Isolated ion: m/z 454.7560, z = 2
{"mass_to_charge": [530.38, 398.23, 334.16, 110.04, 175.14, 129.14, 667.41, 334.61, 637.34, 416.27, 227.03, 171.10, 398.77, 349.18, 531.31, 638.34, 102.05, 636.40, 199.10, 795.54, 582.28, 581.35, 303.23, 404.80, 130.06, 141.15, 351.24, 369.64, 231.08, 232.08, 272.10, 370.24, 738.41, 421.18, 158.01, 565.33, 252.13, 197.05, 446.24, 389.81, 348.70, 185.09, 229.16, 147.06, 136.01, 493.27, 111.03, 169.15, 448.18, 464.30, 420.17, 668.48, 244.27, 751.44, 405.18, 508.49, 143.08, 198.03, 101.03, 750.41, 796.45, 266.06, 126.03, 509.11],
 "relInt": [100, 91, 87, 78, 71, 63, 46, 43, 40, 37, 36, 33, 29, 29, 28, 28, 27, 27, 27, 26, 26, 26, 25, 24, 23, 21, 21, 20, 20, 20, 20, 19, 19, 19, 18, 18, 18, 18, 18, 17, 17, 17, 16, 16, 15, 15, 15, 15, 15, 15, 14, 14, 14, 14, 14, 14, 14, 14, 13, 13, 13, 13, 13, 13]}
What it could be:
  LGAHNIQR - 0.99
Modified residues: none
Formula: C38H65N15O11
Mass error: -1.5 ppm
Matched intensity: 41%
Cleavages seen: 7 of 7
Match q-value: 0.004
From protein: Cathepsin G (CTSG, P08311)
Specificity: one end was not made by the enzyme
Annotation: imm. H = 110.04, a2 = 143.08, b2 = 171.10, y1 = 175.14, y2 = 303.23, y5++ = 334.16, y7++ or y3-H2O = 398.23, y3 = 416.27, b5 = 493.27, y4 = 530.38, y4 iso1 = 531.31, y5 = 667.41, y5 iso1 = 668.48, y6 = 738.41, y7 = 795.54, y7 iso1 = 796.45

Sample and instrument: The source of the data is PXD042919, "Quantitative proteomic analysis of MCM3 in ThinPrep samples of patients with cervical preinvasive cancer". The sample was taken from Homo sapiens. Conditions of this sample: material: cervical cytology cells (ThinPrep liquid-based sample); method: Orbitrap Fusion, DDA. Protein cleavage by trypsin. Fragments were measured at unit resolution, so match them within 0.5 m/z.